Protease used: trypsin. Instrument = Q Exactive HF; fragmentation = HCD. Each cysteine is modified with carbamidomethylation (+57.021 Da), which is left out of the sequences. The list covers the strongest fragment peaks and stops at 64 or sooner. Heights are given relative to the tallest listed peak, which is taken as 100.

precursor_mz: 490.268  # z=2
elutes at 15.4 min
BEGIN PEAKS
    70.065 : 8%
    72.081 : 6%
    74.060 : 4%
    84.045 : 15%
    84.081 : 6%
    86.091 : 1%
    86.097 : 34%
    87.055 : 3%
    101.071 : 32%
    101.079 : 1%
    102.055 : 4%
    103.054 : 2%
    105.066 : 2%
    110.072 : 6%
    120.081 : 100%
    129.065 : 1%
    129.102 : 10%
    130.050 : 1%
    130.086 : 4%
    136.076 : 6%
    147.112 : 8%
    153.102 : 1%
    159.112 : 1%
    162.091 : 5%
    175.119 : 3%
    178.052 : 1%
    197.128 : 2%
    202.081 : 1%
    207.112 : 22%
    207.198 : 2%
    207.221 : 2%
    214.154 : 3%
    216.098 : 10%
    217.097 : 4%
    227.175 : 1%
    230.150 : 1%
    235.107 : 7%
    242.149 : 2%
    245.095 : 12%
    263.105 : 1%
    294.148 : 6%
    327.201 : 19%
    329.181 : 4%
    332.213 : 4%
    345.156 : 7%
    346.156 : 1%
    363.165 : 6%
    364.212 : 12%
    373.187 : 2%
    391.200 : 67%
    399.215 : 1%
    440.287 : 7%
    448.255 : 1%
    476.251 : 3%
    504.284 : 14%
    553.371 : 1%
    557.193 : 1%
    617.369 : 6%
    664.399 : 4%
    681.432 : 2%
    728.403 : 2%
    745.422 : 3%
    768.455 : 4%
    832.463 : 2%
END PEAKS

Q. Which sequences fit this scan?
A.
* FSQILPM[+15.9949]K: 0.99

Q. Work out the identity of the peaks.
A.
70.065	imm(P)
84.045	imm(Q-NH3)
84.081	imm(K-NH3)
86.097	imm(L/I)
101.071	imm(Q)
120.081	imm(F)
129.102	y1-H2O+
130.086	y1-NH3+
147.112	y1+
207.112	a2+
214.154	internal QI-CO
216.098	internal SQ
217.097	b2-H2O+
227.175	internal IL
230.150	y2-CH4SO+
235.107	b2+
242.149	internal QI
245.095	internal PM[+15.9949]
294.148	y2+
327.201	y3-CH4SO+
329.181	internal SQI
345.156	b3-H2O+
363.165	b3+
373.187	y3-H2O+
391.200	y3+
440.287	y4-CH4SO+
448.255	a4+
476.251	b4+
504.284	y4+
553.371	y5-CH4SO+
617.369	y5+
681.432	y6-CH4SO+
728.403	y6-NH3+
745.422	y6+
768.455	y7-CH4SO+
832.463	y7+

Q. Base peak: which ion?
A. The peak at m/z 120.081 comes from imm(F), that is, the immonium ion of phenylalanine.

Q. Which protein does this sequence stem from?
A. Ubl carboxyl-terminal hydrolase 18 (USP18, Q9UMW8), residues 281 to 288.

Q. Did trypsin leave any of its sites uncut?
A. No.

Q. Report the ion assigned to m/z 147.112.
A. m/z 147.112 is labelled y1+, which refers to the last residue (K), charge 1+.